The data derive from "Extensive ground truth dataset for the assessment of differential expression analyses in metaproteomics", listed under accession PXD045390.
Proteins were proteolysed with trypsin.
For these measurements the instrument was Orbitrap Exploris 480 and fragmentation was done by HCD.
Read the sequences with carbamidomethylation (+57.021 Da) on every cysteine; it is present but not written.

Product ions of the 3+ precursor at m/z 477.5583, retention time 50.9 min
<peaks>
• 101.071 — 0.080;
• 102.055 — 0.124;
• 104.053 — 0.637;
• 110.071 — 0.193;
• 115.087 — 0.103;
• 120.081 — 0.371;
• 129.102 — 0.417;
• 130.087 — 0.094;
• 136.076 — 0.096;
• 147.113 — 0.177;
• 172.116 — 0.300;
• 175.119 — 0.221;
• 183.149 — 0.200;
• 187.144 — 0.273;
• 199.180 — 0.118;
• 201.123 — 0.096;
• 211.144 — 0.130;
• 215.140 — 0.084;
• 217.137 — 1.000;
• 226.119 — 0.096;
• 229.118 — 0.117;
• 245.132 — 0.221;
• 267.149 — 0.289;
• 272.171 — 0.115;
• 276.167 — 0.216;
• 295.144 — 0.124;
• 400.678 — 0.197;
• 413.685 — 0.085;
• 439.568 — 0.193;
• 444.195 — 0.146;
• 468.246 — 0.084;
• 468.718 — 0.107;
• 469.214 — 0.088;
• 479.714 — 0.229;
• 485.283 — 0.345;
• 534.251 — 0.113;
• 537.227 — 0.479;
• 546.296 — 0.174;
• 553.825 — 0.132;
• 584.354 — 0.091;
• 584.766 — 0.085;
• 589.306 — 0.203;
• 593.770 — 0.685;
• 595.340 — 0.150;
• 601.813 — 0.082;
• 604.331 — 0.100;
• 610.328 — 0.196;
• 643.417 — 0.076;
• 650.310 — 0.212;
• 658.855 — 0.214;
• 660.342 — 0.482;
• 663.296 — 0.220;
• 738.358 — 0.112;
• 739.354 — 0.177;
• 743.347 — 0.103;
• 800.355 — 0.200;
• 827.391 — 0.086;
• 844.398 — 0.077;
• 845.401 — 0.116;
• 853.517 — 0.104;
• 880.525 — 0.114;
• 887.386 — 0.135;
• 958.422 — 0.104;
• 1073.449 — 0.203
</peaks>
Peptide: MLIDASHEEETR
Assignment confidence: 99%
Explained intensity: 46%
Observed mass: 1429.653 Da
Residues the ladder does not order: none
Peak labels: immonium E (102.055) | immonium M (104.053) | immonium H (110.071) | y1 (175.119) | internal-ID-CO (201.123) | a2 (217.137) | internal-ID (229.118) | b2 (245.132) | y2 (276.167) | y6^2 (400.678) | y7^2 (444.195) | y8^2 (479.714) | y4 (534.251) | y9^2 (537.227) | y10-H2O^2 (584.766) | y10^2 (593.770) | y11^2 (650.310) | y5 (663.296) | y6 (800.355) | y7 (887.386) | y8 (958.422) | y9 (1073.449)
Probably mixed in: AARPSMETVNVPR/3 at m/z 476.59, with y2 (272.171) | y4 (485.283) | y5 (584.354) | b7 (743.347) | b8 (844.398)